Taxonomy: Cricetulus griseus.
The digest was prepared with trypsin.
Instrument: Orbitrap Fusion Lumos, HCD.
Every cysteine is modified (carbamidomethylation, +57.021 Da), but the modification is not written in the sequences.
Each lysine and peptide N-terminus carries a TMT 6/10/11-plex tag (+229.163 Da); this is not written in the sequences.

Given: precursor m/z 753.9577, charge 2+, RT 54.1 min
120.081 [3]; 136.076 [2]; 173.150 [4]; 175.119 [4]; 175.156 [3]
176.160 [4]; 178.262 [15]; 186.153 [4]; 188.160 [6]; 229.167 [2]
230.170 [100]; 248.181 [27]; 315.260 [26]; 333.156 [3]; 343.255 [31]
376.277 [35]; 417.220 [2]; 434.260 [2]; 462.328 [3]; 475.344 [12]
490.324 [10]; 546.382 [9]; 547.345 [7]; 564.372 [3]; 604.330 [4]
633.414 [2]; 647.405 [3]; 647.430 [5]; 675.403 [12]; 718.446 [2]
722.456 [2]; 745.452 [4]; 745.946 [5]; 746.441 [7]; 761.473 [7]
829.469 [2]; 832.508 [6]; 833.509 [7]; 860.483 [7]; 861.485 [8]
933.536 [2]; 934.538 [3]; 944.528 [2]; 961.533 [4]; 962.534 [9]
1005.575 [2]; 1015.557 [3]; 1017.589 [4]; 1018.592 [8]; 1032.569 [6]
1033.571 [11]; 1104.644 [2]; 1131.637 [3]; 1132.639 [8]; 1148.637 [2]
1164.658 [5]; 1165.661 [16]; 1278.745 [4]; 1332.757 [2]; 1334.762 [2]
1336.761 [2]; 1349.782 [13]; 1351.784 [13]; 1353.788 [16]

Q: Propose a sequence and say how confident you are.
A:
#1 IFGQANTAVK, probability 99%

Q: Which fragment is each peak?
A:
- 230.17: cleaved tag
- 376.28: y1
- 343.26: b1
- 315.26: a1
- 675.40: b4
- 475.34: y2
- 490.32: b2
- 546.38: y3
- 547.35: b3
- 860.48: b6
- 746.44: b5
- 761.47: y5
- 832.51: y6
- 1032.57: b8
- 647.43: y4
- 1164.66: y9
- 961.53: b7
- 1017.59: y8
- 462.33: a2
- 120.08: imm F
- 647.41: a4
- 333.16: FGQ internal
- 1131.64: b9
- 933.54: a7
- 718.45: a5

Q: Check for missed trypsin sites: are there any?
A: No missed cleavages.

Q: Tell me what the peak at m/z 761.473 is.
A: The signal at m/z 761.473 corresponds to y5, namely the last 5 residues (NTAVK), charge 1+.